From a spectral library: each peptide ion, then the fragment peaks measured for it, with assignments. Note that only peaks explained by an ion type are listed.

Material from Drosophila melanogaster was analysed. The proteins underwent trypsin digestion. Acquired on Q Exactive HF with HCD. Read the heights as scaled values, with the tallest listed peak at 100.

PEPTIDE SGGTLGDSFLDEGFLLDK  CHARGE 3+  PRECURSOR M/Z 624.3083
129.103	10	y_1-H2O
130.087	8	y_1-NH3
147.114	14	y_1
217.083	6	internal DE-CO
245.078	14	internal DE
260.090	7	internal GDS
262.140	32	y_2
285.120	14	b_4-H2O
302.102	8	internal DEG
375.224	34	y_3
398.206	20	b_5-H2O
416.216	12	b_5
449.168	12	internal DEGF
488.312	22	y_4
588.264	10	b_7
635.383	15	y_5
657.290	17	b_8-H2O
675.304	12	b_8
692.401	64	y_6
803.438	11	y_7-H2O
804.358	26	b_9-H2O
821.445	33	y_7
918.458	8	y_8-H2O
936.471	100	y_8
1049.561	30	y_9
Probability correct: 99%